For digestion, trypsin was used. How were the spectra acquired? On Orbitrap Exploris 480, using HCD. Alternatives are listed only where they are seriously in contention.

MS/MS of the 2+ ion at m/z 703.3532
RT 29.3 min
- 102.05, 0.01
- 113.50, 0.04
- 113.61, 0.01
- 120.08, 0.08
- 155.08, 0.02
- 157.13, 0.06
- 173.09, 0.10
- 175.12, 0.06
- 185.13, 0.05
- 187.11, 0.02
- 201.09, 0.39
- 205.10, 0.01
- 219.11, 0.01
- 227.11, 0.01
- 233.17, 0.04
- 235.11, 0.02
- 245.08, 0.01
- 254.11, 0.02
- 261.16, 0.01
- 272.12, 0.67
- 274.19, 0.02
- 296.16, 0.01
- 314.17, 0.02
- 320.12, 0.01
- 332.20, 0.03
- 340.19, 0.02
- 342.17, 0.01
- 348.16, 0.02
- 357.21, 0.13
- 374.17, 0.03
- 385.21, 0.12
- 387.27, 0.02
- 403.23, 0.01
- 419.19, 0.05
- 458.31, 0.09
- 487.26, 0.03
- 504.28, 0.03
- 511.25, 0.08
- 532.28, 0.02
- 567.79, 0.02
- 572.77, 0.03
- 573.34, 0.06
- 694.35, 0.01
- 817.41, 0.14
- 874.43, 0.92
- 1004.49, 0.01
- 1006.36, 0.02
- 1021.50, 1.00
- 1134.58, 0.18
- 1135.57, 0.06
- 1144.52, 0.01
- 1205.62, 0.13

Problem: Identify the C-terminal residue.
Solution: R, arginine.

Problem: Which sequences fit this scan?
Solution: AEALFGDEDALVR, probability 99%

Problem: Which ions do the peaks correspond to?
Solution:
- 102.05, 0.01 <imm. E>
- 113.50, 0.04 <?>
- 113.61, 0.01 <?>
- 120.08, 0.08 <imm. F>
- 155.08, 0.02 <?>
- 157.13, 0.06 <int AL-CO>
- 173.09, 0.10 <a2>
- 175.12, 0.06 <y1>
- 185.13, 0.05 <int AL>
- 187.11, 0.02 <?>
- 201.09, 0.39 <b2>
- 205.10, 0.01 <int FG>
- 219.11, 0.01 <?>
- 227.11, 0.01 <?>
- 233.17, 0.04 <int LF-CO>
- 235.11, 0.02 <?>
- 245.08, 0.01 <int DE>
- 254.11, 0.02 <b3-H2O>
- 261.16, 0.01 <int LF>
- 272.12, 0.67 <b3>
- 274.19, 0.02 <y2>
- 296.16, 0.01 <int EAL-H2O>
- 314.17, 0.02 <int EAL>
- 320.12, 0.01 <int FGD>
- 332.20, 0.03 <int ALF>
- 340.19, 0.02 <?>
- 342.17, 0.01 <?>
- 348.16, 0.02 <?>
- 357.21, 0.13 <a4>
- 374.17, 0.03 <?>
- 385.21, 0.12 <b4>
- 387.27, 0.02 <y3>
- 403.23, 0.01 <?>
- 419.19, 0.05 <?>
- 458.31, 0.09 <y4>
- 487.26, 0.03 <?>
- 504.28, 0.03 <a5>
- 511.25, 0.08 <y9++>
- 532.28, 0.02 <b5>
- 567.79, 0.02 <y10++>
- 572.77, 0.03 <?>
- 573.34, 0.06 <y5>
- 694.35, 0.01 <parent-H2O++>
- 817.41, 0.14 <y7>
- 874.43, 0.92 <y8>
- 1004.49, 0.01 <?>
- 1006.36, 0.02 <?>
- 1021.50, 1.00 <y9>
- 1134.58, 0.18 <y10>
- 1135.57, 0.06 <?>
- 1144.52, 0.01 <?>
- 1205.62, 0.13 <y11>

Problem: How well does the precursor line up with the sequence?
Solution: The deviation from the calculated m/z of 703.3515 is +2.4 ppm.

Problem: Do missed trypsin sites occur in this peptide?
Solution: There are none.

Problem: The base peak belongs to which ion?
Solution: m/z 1021.50 represents y9, namely the last 9 residues (FGDEDALVR), charge 1+.

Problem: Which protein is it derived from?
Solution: ATP-dependent Clp protease ATP-binding subunit ClpC (SAMN02745218_01720, A0A1M4ZV31, Desulfofundulus australicus), residues 564 to 576; number of other genes with the same peptide: 2.